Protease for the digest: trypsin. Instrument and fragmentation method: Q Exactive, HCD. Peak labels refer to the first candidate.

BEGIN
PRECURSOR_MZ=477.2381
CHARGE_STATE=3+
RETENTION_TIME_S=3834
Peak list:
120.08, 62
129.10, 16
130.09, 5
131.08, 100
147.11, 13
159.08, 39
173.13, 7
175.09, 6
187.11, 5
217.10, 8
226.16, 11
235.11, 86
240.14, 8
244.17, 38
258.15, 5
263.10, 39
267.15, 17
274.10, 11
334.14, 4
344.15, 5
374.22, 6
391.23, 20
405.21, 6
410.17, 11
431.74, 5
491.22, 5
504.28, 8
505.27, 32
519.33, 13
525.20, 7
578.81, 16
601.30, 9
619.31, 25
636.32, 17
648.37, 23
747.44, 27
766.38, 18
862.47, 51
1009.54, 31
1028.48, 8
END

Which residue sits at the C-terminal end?
Lysine (K).

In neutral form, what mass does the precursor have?
The value is 1428.692 Da, the product of (m/z − 1.00728) and 3.

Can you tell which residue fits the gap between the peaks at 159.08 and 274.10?
Between the peaks lies a gap of 115.02, matching aspartate (D), for which the residue mass is 115.03.

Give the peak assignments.
* 147.11 = y1
* 244.17 = y2
* 391.23 = y3
* 519.33 = y4
* 648.37 = y5
* 747.44 = y6
* 374.22 = y6^2
* 862.47 = y7
* 431.74 = y7^2
* 1009.54 = y8
* 505.27 = y8^2
* 578.81 = y9^2
* 636.32 = y10^2
* 159.08 = b2
* 274.10 = b3
* 129.10 = y1-18
* 130.09 = y1-17
* 226.16 = y2-18
* 131.08 = a2
* 235.11 = int(DF-28)
* 240.14 = int(EK-18)
* 258.15 = int(EK)
* 263.10 = int(DF)
* 334.14 = int(ADF)
* 344.15 = int(DVE)
* 405.21 = int(EKF)
* 410.17 = int(DFF)
* 491.22 = int(FDVE)
* 504.28 = int(VEKF)
* 525.20 = int(DFFD)
* 120.08 = imm F

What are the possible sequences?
{"SADFFDVEKFPK": "99%"}